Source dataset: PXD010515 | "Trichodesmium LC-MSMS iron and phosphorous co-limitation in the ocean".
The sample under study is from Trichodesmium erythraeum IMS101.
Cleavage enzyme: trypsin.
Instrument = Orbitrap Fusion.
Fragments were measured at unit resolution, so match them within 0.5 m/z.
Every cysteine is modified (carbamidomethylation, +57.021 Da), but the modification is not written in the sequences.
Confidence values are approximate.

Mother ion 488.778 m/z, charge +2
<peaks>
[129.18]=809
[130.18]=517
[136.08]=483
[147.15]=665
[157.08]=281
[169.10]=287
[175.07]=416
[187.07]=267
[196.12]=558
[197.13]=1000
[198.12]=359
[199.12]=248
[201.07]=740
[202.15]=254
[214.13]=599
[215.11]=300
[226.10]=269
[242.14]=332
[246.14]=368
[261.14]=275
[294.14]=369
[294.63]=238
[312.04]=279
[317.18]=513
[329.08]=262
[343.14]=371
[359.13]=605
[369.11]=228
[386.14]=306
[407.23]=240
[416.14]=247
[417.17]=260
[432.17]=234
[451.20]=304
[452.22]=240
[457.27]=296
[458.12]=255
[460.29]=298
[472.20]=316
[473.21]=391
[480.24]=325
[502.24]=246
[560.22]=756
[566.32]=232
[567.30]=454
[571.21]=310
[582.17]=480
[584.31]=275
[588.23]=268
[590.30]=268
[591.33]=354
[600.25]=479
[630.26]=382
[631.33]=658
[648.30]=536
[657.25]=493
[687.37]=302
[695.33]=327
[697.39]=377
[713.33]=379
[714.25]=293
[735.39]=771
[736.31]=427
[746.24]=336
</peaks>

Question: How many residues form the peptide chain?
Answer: It has 9 residues.

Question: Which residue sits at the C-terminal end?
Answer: Lysine, i.e. K.

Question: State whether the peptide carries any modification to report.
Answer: No, none to report.

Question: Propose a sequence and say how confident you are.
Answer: QISGMTLVK
ID confidence: confident, 99%
Other possibilities: none found

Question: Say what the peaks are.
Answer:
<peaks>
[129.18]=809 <n/a>
[130.18]=517 <n/a>
[136.08]=483 <n/a>
[147.15]=665 <y1>
[157.08]=281 <n/a>
[169.10]=287 <n/a>
[175.07]=416 <n/a>
[187.07]=267 <n/a>
[196.12]=558 <n/a>
[197.13]=1000 <n/a>
[198.12]=359 <n/a>
[199.12]=248 <n/a>
[201.07]=740 <n/a>
[202.15]=254 <n/a>
[214.13]=599 <a2>
[215.11]=300 <n/a>
[226.10]=269 <n/a>
[242.14]=332 <b2>
[246.14]=368 <y2>
[261.14]=275 <n/a>
[294.14]=369 <n/a>
[294.63]=238 <n/a>
[312.04]=279 <b3-17>
[317.18]=513 <n/a>
[329.08]=262 <b3>
[343.14]=371 <n/a>
[359.13]=605 <y3>
[369.11]=228 <b4-17>
[386.14]=306 <b4>
[407.23]=240 <n/a>
[416.14]=247 <n/a>
[417.17]=260 <n/a>
[432.17]=234 <n/a>
[451.20]=304 <n/a>
[452.22]=240 <n/a>
[457.27]=296 <n/a>
[458.12]=255 <n/a>
[460.29]=298 <y4>
[472.20]=316 <n/a>
[473.21]=391 <n/a>
[480.24]=325 <n/a>
[502.24]=246 <n/a>
[560.22]=756 <n/a>
[566.32]=232 <n/a>
[567.30]=454 <n/a>
[571.21]=310 <n/a>
[582.17]=480 <n/a>
[584.31]=275 <n/a>
[588.23]=268 <n/a>
[590.30]=268 <n/a>
[591.33]=354 <y5>
[600.25]=479 <n/a>
[630.26]=382 <n/a>
[631.33]=658 <n/a>
[648.30]=536 <y6>
[657.25]=493 <n/a>
[687.37]=302 <n/a>
[695.33]=327 <n/a>
[697.39]=377 <n/a>
[713.33]=379 <n/a>
[714.25]=293 <n/a>
[735.39]=771 <y7>
[736.31]=427 <y7+i>
[746.24]=336 <n/a>
</peaks>

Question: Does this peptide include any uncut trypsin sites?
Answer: No missed sites.

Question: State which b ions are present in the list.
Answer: b2, b3 and b4.